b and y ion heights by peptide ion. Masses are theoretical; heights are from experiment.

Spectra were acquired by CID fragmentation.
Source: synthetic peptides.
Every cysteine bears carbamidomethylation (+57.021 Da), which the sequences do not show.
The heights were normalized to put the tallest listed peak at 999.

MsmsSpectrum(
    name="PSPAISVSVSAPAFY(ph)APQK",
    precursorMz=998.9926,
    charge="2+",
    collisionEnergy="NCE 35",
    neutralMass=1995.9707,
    masses=np.array([1159.518,1345.619,1072.486,906.950,1531.719,1258.587,925.499,686.291,466.266,372.224,950.466,652.366,833.359,1625.761,838.467,443.261,1444.687,353.182,904.396,739.398,1554.724,553.298,1311.694,1164.626,722.847,1644.803,536.747,1001.449,766.363,822.905,858.424,1093.589]),
    heights=np.array([999,689,470,410,380,260,220,180,170,150,150,140,130,130,120,110,110,100,100,90,80,70,70,50,40,40,30,30,20,20,20,20]),
    annotation=["y10","y12","y9","y17^2","y14","y11","b10","y5","b5","y3","y18^2","b7","y6","b16","b9","y4","y13","b4","y7","b8","b15","b6","b14","b13","y13^2","y15","y9^2","y8","y14^2","y15^2","y16^2","b12"]
)

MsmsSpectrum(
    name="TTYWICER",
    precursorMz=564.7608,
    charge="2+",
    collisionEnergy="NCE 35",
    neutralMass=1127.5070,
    masses=np.array([464.192,926.419,763.356,577.276,552.245,203.103,665.329,366.166,175.119,304.162,514.237,825.360,954.403]),
    heights=np.array([999,729,549,390,150,120,110,70,40,30,30,20,20]),
    annotation=["y3","y6","y5","y4","b4","b2","b5","b3","y1","y2","y7^2","b6","b7"]
)

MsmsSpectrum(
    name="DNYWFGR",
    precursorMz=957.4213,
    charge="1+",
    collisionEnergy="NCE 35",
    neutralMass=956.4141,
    masses=np.array([842.394,393.140,579.220,726.288,728.352,565.288]),
    heights=np.array([999,30,30,30,30,20]),
    annotation=["y6","b3","b4","b5","y5","y4"]
)

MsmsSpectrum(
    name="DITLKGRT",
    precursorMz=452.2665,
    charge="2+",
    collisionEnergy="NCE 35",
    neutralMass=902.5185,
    masses=np.array([443.250,338.211,394.753,333.188,461.283,675.415,392.737,574.367,330.166,314.687,229.118,287.687,231.145,571.345,276.167]),
    heights=np.array([999,689,400,310,310,300,270,220,170,130,110,80,20,20,10]),
    annotation=["b4","y6^2","y7^2","y3","y4","y6","b7^2","y5","b3","b6^2","b2","y5^2","y4^2","b5","y2"]
)

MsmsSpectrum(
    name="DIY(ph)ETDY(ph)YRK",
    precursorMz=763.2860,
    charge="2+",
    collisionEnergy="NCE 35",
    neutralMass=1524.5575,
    masses=np.array([649.231,705.773,709.307,925.382,472.148,690.233,824.334,1054.424,466.277,702.238,601.191,1297.454,817.265,463.194,1379.459,303.214,412.671,527.716,1060.295,229.118,1223.358]),
    heights=np.array([999,619,579,350,290,240,220,210,180,170,130,110,100,70,60,50,50,40,40,20,10]),
    annotation=["y8^2","y9^2","y4","y6","b3","b9^2","y5","y7","y3","b5","b4","y8","b6","y6^2","b9","y2","y5^2","y7^2","b7","b2","b8"]
)

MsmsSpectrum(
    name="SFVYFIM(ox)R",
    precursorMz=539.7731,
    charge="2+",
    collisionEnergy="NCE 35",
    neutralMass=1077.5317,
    masses=np.array([745.370,844.439,235.108,334.176,582.307,422.723,435.238,497.239,644.308,322.154,904.427,757.392,175.119,496.257]),
    heights=np.array([999,719,490,400,390,360,170,170,100,80,70,60,20,20]),
    annotation=["y5","y6","b2","b3","y4","y6^2","y3","b4","b5","y2","b7","b6","y1","y7^2"]
)

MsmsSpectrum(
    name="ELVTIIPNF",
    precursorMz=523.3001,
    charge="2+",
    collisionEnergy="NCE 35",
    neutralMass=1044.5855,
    masses=np.array([377.182,669.418,490.266,556.334,704.398,880.514,166.086,243.134,342.202,603.350,280.129,443.250,803.466]),
    heights=np.array([999,739,609,350,60,50,30,20,20,20,10,10,10]),
    annotation=["y3","b6","y4","b5","y6","b8","y1","b2","b3","y5","y2","b4","y7"]
)

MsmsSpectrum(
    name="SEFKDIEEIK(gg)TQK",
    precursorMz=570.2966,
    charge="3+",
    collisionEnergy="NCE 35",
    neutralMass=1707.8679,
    masses=np.array([551.809,746.904,618.357,376.219,978.441,731.441,489.724,546.266,1091.526,667.335,849.399,217.082,607.272,720.356,366.224,495.267,781.888,860.484,425.203,188.613,309.682,364.150,492.245,609.322,673.370,811.425,275.171,430.745,717.859,246.626,360.682,989.526]),
    heights=np.array([999,739,609,340,340,290,240,190,190,180,180,170,150,140,130,130,130,130,110,100,70,60,60,60,60,50,40,40,40,20,20,20]),
    annotation=["y8^2","y11^2","y4","y3","b8","y5","b8^2","b9^2","b9","b10^2","b7","b2","b5","b6","y5^2","y7^2","b12^2","y6","b7^2","y3^2","y4^2","b3","b4","y9^2","y10^2","y12^2","y2","y6^2","b11^2","b4^2","b6^2","y7"]
)

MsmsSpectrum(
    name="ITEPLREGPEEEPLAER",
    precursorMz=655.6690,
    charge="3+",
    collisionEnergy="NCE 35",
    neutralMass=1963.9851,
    masses=np.array([811.413,875.934,585.336,926.458,690.836,535.262,293.171,714.378,561.793,626.314,215.139,843.421,896.484,344.182,375.199,628.294,706.344,488.283,563.772,710.420,762.886,839.462,1380.664,304.162,739.362,795.904,831.423]),
    heights=np.array([999,670,450,395,198,99,88,77,66,66,55,55,55,33,33,33,33,22,22,22,22,22,22,11,11,11,11]),
    annotation=["y14^2","y15^2","y5","y16^2","b12^2","y9^2","y5^2","y6","b10^2","b11^2","b2","y7","b8","b3","y3","y11^2","y12^2","y4","y10^2","b6","y13^2","b7","b12","y2","b13^2","b14^2","b15^2"]
)

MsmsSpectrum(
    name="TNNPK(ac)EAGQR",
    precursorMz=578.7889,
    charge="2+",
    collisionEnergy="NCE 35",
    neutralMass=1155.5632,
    masses=np.array([827.437,471.244,414.222,560.279,216.098,431.236,941.480,360.199,330.141,726.342,797.379,597.299,528.265,730.384,982.459,175.119,303.178,491.733,365.696,427.194,427.704,854.400]),
    heights=np.array([999,829,519,380,340,310,290,270,150,150,110,90,60,60,50,30,30,30,20,20,20,20]),
    annotation=["y7","y8^2","y7^2","y5","b2","y4","y8","y3","b3","b6","b7","b5","y9^2","y6","b9","y1","y2","b9^2","y6^2","b4","b8^2","b8"]
)